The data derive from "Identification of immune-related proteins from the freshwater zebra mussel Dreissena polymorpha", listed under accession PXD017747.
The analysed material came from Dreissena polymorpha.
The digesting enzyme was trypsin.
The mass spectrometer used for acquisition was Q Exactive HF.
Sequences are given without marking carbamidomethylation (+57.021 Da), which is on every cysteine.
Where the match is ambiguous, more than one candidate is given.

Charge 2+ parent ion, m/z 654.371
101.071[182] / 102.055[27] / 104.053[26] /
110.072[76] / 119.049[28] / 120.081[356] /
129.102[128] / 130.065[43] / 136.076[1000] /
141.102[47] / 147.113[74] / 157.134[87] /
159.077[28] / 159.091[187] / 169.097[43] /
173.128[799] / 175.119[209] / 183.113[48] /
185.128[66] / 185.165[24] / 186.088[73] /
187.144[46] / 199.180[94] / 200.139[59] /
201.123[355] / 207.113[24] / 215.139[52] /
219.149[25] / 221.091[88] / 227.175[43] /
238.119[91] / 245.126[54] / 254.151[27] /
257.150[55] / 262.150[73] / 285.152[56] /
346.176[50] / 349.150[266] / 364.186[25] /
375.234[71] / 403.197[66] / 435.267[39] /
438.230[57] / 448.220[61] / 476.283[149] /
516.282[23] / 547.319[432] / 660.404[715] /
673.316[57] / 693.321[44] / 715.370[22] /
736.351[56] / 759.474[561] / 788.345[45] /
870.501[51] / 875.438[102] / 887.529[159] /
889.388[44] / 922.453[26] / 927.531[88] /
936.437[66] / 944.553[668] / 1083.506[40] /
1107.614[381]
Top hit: SLYGQVIATLSR
Confidence: near certain, 99%
Explained intensity: 76% | Backbone bonds with an ion: 10 of 11 | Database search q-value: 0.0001 | Source protein: Uncharacterized protein (DPMN_130621, A0A9D4H375) | Protein positions: 297-308 | Order taken from the database: S1-L2
Assigned peaks: 101.071: imm. Q, 136.076: imm. Y, 157.134: internal IA-CO, 173.128: a2, 175.119: y1, 183.113: b2-H2O, 185.128: internal IA, 186.088: internal GQ, 187.144: internal TL-CO, 201.123: b2, 215.139: internal TL, 221.091: internal YG, 245.126: y2-NH3, 262.150: y2, 346.176: b3-H2O, 349.150: internal YGQ, 364.186: b3, 375.234: y3, 403.197: b4-H2O, 435.267: y8-H2O²⁺, 448.220: internal YGQV, 476.283: y4, 547.319: y5, 660.404: y6, 759.474: y7, 870.501: y8-NH3, 887.529: y8, 927.531: y9-NH3, 944.553: y9, 1107.614: y10